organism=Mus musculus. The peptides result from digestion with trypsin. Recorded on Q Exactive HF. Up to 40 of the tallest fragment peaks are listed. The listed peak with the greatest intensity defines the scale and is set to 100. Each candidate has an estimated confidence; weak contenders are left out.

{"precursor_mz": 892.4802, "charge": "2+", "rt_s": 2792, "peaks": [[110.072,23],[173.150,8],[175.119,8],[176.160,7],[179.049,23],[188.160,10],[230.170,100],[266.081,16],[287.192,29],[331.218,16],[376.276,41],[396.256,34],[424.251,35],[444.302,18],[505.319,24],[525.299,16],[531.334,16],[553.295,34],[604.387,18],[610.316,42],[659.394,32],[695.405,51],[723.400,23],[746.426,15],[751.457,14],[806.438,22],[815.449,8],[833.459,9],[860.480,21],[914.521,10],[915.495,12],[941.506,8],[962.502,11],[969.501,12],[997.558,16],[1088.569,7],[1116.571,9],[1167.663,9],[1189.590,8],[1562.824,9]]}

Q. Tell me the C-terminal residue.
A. That is lysine (K).

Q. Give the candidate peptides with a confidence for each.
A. [TMT6plex]-GHEGIM[Oxidation]YFVEK[TMT6plex] (firm)

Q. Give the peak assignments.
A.
| m/z | ion |
|---|---|
| 110.072 | H immonium |
| 230.170 | whole tag |
| 287.192 | b(1) |
| 376.276 | y(1) |
| 396.256 | a(2) |
| 424.251 | b(2) |
| 505.319 | y(2) |
| 525.299 | a(3) |
| 553.295 | b(3) |
| 604.387 | y(3) |
| 610.316 | b(4) |
| 695.405 | a(5) |
| 723.400 | b(5) |
| 751.457 | y(4) |
| 806.438 | b(6)-CH4SO |
| 860.480 | prec-CH4SO^2 |
| 914.521 | y(5) |
| 969.501 | b(7)-CH4SO |
| 997.558 | y(6)-CH4SO |
| 1116.571 | b(8)-CH4SO |
| 1167.663 | y(8)-CH4SO |
Looks chimeric with: [TMT6plex]-TLSQSSESGTLPSGPPGHTMEVSC[Carbamidomethyl], charge 3, m/z 892.43; its peaks: y(1) 179.049, y(2) 266.081, b(2) 444.302, b(3) 531.334, b(4) 659.394, b(5) 746.426, b(6) 833.459, b(7) 962.502